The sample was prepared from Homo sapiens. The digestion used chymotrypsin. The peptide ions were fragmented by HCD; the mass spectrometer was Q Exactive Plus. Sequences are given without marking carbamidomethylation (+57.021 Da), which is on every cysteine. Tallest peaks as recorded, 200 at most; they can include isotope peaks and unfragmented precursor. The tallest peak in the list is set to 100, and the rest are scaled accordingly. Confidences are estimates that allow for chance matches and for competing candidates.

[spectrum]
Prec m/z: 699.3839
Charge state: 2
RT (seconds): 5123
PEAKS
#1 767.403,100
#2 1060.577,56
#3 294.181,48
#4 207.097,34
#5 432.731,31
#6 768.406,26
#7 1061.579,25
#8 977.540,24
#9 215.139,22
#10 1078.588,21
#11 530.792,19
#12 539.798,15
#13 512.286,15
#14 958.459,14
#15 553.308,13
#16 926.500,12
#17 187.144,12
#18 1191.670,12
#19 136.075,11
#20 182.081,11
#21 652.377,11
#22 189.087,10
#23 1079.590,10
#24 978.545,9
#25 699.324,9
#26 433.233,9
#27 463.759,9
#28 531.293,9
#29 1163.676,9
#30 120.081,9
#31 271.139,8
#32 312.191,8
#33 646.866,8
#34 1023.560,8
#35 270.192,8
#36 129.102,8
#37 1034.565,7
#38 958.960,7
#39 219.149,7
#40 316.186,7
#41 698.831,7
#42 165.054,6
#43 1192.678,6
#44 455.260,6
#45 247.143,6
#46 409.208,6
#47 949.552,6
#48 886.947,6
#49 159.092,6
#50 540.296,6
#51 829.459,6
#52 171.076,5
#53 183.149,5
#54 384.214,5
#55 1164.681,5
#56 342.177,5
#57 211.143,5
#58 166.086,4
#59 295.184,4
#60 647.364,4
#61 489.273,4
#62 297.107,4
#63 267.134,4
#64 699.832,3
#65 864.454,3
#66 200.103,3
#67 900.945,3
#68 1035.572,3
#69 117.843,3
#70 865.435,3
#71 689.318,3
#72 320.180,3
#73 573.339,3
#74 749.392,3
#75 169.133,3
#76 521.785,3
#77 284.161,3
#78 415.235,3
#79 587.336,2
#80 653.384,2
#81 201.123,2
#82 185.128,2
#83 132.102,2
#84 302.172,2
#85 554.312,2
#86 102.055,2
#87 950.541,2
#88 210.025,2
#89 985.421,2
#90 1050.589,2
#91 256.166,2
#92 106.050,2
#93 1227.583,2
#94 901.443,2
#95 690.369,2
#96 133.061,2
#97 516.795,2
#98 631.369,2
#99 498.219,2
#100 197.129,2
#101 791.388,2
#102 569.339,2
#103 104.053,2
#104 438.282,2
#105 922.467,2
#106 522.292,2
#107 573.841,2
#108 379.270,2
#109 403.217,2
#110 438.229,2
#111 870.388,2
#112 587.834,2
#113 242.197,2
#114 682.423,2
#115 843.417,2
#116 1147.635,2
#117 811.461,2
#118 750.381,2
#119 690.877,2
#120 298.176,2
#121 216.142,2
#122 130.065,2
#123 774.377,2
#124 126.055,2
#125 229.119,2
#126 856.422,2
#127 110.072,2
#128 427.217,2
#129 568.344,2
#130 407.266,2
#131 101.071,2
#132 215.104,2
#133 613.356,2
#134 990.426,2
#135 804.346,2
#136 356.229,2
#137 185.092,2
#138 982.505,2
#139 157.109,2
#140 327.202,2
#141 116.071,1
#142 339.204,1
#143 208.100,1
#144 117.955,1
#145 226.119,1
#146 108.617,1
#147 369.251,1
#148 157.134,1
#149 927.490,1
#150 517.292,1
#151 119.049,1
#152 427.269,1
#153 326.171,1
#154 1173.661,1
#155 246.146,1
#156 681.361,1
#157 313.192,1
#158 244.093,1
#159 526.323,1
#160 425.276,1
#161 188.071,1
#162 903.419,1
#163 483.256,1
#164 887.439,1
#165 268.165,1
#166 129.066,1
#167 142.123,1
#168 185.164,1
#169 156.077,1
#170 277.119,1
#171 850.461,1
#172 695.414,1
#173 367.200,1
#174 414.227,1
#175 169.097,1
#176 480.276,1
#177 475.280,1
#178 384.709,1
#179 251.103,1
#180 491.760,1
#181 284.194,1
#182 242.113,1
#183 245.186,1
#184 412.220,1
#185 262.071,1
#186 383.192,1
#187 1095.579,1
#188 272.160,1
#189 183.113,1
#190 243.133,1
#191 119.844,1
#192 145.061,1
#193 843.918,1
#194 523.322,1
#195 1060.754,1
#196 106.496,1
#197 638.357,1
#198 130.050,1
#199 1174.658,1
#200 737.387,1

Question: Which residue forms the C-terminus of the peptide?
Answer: Serine, written S.

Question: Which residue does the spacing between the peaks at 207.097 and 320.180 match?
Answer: The spacing comes out at 113.083. That corresponds to leucine or isoleucine (L/I), residue mass 113.084.

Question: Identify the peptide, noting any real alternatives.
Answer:
1. RIPADVDPLTITS, confident, 99%

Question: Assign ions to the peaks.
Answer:
m/z 106.050: y1
m/z 207.097: y2
m/z 320.180: y3
m/z 631.369: y6
m/z 270.192: b2
m/z 438.282: b4
m/z 553.308: b5
m/z 652.377: b6
m/z 767.403: b7
m/z 864.454: b8
m/z 432.731: b8++
m/z 977.540: b9
m/z 489.273: b9++
m/z 1078.588: b10
m/z 539.798: b10++
m/z 1191.670: b11
m/z 646.866: b12++
m/z 189.087: y2-H2O
m/z 302.172: y3-H2O
m/z 403.217: y4-H2O
m/z 613.356: y6-H2O
m/z 749.392: b7-H2O
m/z 750.381: b7-NH3
m/z 1060.577: b10-H2O
m/z 530.792: b10-H2O++
m/z 1173.661: b11-H2O
m/z 587.336: b11-H2O++
m/z 242.197: a2
m/z 949.552: a9
m/z 1050.589: a10
m/z 1163.676: a11
m/z 169.097: int PA
m/z 183.149: int IP-CO
m/z 187.144: int LT-CO
m/z 197.129: int LT-H2O
m/z 211.143: int IP
m/z 215.104: int DV
m/z 215.139: int LT
m/z 294.181: int PLT-H2O
m/z 298.176: int TIT-H2O
m/z 312.191: int PLT
m/z 316.186: int TIT
m/z 326.171: int DPL
m/z 383.192: int PADV
m/z 425.276: int PLTI
m/z 427.217: int DPLT
m/z 498.219: int PADVD
m/z 526.323: int PLTIT
m/z 208.100: y2 iso1
m/z 216.142: int LT iso1
m/z 295.184: int PLT-H2O iso1
m/z 313.192: int PLT iso1
m/z 433.233: b8++ iso1
m/z 531.293: b10-H2O++ iso1
m/z 540.296: b10++ iso1
m/z 554.312: b5 iso1
m/z 587.834: b11-H2O++ iso1
m/z 647.364: b12++ iso1
m/z 653.384: b6 iso1
m/z 768.406: b7 iso1
m/z 978.545: b9 iso1
m/z 1061.579: b10-H2O iso1
m/z 1079.590: b10 iso1
m/z 1164.681: a11 iso1
m/z 1174.658: b11-H2O iso1
m/z 1192.678: b11 iso1

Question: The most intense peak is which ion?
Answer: At m/z 767.403: b7, corresponding to the first 7 residues (RIPADVD), charge 1+.

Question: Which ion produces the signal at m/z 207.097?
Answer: Ion: y2. m/z: 207.097. Corresponds to the last 2 residues (TS), charge 1+.

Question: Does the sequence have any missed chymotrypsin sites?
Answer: Cleavage did not occur after L9; the total is 1.